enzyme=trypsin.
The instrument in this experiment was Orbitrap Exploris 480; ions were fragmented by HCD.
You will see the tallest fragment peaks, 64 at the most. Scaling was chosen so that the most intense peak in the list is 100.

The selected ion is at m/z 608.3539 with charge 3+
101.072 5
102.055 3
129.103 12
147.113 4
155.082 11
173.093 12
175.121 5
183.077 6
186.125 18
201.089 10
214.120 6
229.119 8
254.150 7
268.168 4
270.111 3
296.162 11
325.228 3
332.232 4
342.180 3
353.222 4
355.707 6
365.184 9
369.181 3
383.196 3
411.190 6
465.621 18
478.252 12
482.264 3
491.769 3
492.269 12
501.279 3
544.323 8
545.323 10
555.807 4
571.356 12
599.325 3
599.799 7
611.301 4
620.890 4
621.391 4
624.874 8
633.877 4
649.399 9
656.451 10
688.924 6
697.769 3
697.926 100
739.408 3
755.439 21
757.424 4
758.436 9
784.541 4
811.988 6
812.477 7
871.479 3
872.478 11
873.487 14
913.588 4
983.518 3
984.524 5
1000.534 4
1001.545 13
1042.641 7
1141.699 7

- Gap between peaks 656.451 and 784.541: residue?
  The observed gap, 128.090, agrees with the residue mass of lysine (K), 128.095.

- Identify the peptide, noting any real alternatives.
  1. EALDPGVVEEKPVKGKK (0.99)

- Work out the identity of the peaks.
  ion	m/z
y1+	147.113
y3+	332.232
y6+	656.451
y7+	784.541
y8+	913.588
y9+	1042.641
y10+	1141.699
y10++	571.356
y11++	620.890
y12++	649.399
y13++	697.926
y14++	755.439
y15++	811.988
b2+	201.089
y1-H2O+	129.103
y13-H2O++	688.924
b2-H2O+	183.077
b3-H2O+	296.162
b4-H2O+	411.190
a1+	102.055
a2+	173.093
int(PG)	155.082
int(KG)	186.125
int(LD)	229.119
int(PGV)	254.150
int(DPG)	270.111
int(KPV)	325.228
int(PGVV)	353.222
int(DPGV)	369.181
int(LDPG)	383.196
int(PGVVE)	482.264
y11++ isotope	621.391

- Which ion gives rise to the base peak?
  The peak at m/z 697.926 is assigned to y13++, which represents the last 13 residues (PGVVEEKPVKGKK), charge 2+.

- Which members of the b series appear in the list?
  b2.

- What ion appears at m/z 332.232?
  You are looking at y3+ at m/z 332.232, which corresponds to the last 3 residues (GKK), charge 1+.

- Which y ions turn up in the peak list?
  y1, y3, y6, y7, y8, y9, y10, y11, y12, y13, y14 and y15.